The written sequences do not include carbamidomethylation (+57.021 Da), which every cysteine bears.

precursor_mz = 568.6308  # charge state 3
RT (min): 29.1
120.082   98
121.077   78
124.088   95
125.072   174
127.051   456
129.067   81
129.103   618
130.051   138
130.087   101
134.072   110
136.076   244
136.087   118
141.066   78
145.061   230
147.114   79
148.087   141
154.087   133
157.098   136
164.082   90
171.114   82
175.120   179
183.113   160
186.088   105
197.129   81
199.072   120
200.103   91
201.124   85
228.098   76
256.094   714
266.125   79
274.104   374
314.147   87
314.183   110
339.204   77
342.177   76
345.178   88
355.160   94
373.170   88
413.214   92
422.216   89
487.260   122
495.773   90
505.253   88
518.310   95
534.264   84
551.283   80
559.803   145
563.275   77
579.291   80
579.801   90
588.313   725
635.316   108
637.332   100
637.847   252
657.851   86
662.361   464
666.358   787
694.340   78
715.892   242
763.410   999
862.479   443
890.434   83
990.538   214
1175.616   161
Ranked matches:
1. GSEVGVGGAQVTGSNTRK [secure]
Elemental formula: C68H118N24O27
Theoretical neutral mass: 1702.8598 Da
Mass error: +6.3 ppm
Bond coverage: 12 of 17
Peptide ends: one end was not made by the enzyme
Fragment annotation:
y1: 147.114
y4: 518.310
y6: 662.361
y7: 763.410
y8: 862.479
y9: 990.538
y9(2+): 495.773
y11(2+): 559.803
y12: 1175.616
y12(2+): 588.313
y13(2+): 637.847
y14(2+): 666.358
y15(2+): 715.892
b2: 145.061
b3: 274.104
b4: 373.170
y1-H2O: 129.103
y1-NH3: 130.087
y9-NH3(2+): 487.260
y11-NH3(2+): 551.283
y12-NH3(2+): 579.801
y14-NH3(2+): 657.851
b2-H2O: 127.051
b3-H2O: 256.094
b4-H2O: 355.160
a4: 345.178
internal GA: 129.067
internal VG: 157.098
internal VT-H2O: 183.113
internal GGA: 186.088
internal AQ: 200.103
internal VT: 201.124
internal GGAQ: 314.147

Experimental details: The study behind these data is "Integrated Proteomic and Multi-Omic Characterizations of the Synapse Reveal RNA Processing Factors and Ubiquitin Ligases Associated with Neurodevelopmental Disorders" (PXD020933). Species in the dataset: Homo sapiens and Mus musculus. Experimental condition: material: cortex; genotype: wild type; treatment: immunoprecipitation with anti-CUL3; time: adult; extract: immunoprecipitate. Protein cleavage by trypsin. Which instrument and fragmentation? Q Exactive and HCD.